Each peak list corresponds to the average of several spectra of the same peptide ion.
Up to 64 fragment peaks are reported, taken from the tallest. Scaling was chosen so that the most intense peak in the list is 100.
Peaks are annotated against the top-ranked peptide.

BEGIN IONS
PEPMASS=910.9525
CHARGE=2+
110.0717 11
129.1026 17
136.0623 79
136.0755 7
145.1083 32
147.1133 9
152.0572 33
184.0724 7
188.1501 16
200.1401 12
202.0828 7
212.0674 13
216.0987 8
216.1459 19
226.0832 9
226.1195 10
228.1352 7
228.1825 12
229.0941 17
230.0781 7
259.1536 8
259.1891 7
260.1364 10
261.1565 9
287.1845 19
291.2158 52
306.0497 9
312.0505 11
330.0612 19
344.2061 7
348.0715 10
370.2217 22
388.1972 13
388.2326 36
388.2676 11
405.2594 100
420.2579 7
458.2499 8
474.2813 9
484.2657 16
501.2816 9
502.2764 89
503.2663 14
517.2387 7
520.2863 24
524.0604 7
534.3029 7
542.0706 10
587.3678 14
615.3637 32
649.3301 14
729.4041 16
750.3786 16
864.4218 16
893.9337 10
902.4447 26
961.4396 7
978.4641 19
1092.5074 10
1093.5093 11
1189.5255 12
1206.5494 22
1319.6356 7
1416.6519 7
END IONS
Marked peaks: y1 (291.2158), y2 (405.2594), y3 (520.2863), y4 (649.3301), y5 (750.3786), y6 (864.4218), y7 (978.4641), y8 (1092.5074), y9 (1206.5494), y10 (1319.6356), b1 (216.1459), b2 (287.1845), b3 (388.2326), b4 (502.2764), b5 (615.3637), b6 (729.4041), b12 (1416.6519), y7-NH3 (961.4396), y9-NH3 (1189.5255), b3-H2O (370.2217), b4-H2O (484.2657), a1 (188.1501), a2 (259.1891), a4 (474.2813), a5 (587.3678), prec-NH3^2+ (902.4447), internal NI-CO (200.1401), internal DN-CO (202.0828), internal TN (216.0987), internal NI (228.1352), internal NN (229.0941), internal DN (230.0781), intact tag (145.1083), y8 isotope (1093.5093)
Candidate peptides:
* (itraq4)-AATNINNNNTEDNK(itraq4) (prob. 99%)
Monoisotopic mass: 1819.8904 Da | Bond coverage: 13 of 13 | Order not shown by the fragments: none

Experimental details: The origin of the sample is Plasmodium falciparum. Peptides were fragmented with HCD.